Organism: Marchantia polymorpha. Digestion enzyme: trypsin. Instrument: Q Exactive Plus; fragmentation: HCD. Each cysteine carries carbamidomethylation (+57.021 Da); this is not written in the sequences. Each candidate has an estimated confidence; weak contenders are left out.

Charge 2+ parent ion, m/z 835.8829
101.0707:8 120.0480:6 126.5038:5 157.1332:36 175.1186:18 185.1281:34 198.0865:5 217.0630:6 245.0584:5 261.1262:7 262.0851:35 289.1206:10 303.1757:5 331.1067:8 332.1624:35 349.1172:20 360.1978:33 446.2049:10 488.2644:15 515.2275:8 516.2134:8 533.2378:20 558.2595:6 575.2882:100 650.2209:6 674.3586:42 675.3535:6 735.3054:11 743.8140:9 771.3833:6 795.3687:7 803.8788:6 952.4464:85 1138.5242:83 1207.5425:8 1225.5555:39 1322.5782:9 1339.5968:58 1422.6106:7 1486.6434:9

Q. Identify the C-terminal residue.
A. R (arginine).

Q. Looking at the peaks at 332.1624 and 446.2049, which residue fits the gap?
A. The peaks are 114.0425 apart, matching asparagine (N) with residue mass 114.0429.

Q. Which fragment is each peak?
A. y5 at 575.2882 | y8 at 952.4464 | y9 at 1138.5242 | y11 at 1339.5968 | y6 at 674.3586 | y10 at 1225.5555 | a2 at 157.1332 | internal-M[+15.9949]N at 262.0851 | b3 at 332.1624 | b2 at 185.1281 | y3 at 360.1978 | b5 at 533.2378 | internal-M[+15.9949]NS at 349.1172 | y1 at 175.1186 | y12-NH3^2 at 735.3054 | b4 at 446.2049 | y11-NH3 at 1322.5782 | y12^2 at 743.8140 | y12 at 1486.6434 | immonium Q at 101.0707 | y10-H2O at 1207.5425 | b5-H2O at 515.2275 | internal-M[+15.9949]NS-H2O at 331.1067 | b5-NH3 at 516.2134 | internal-IM[+15.9949] at 261.1262 | y5-NH3 at 558.2595 | parent-CH4SO^2 at 803.8788 | y2 at 303.1757

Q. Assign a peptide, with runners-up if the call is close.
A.
* AIM[+15.9949]NSWDYVSQGQR, 99%